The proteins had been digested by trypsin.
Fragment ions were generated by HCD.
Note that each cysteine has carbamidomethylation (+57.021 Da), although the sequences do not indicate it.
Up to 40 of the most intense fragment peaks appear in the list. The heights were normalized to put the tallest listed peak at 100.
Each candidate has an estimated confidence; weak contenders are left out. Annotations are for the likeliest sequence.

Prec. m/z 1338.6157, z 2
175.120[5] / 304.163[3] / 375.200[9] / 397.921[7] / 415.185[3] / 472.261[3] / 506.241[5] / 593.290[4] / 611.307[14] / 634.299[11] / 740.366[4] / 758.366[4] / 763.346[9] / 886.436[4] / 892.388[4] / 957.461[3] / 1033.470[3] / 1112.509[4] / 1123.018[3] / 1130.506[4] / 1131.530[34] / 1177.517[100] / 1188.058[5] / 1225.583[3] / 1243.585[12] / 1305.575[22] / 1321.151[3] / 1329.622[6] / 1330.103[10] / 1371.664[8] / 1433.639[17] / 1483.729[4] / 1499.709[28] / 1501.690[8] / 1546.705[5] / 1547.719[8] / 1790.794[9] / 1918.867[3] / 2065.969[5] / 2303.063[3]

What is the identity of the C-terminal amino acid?
That is arginine (R).

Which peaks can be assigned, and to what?
175.120,y1 +R
304.163,y2 +E
375.200,y3 +A
506.241,y4 +M
634.299,y6 +GA
763.346,y7 +E
892.388,y8 +E
1177.517,y11 +PST
1305.575,y12 +Q
1433.639,y13 +Q
1546.705,y14 +I
1790.794,y16 +DQ[Deamidated]
1918.867,y17 +Q
1033.470,y18^2 +F
1131.530,y20^2 +PV
1188.058,y21^2 +L
415.185,b4
611.307,b6 +PV
758.366,b7 +F
886.436,b8 +Q
1130.506,b10 +DQ[Deamidated]
1243.585,b11 +I
1371.664,b12 +Q
1499.709,b13 +Q
1123.018,y20-NH3^2
593.290,b6-H2O
740.366,b7-H2O
1112.509,b10-H2O
1225.583,b11-H2O
1329.622,precursor-H2O^2
1330.103,precursor-NH3^2
472.261,int PVFQ
1547.719,y14 13C

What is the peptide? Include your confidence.
1. EGDLPVFQDQ[Deamidated]IQQPSTEEGAMAER | confident

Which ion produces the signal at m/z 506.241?
The peak at m/z 506.241 is y4: the last 4 residues (MAER), charge 1+.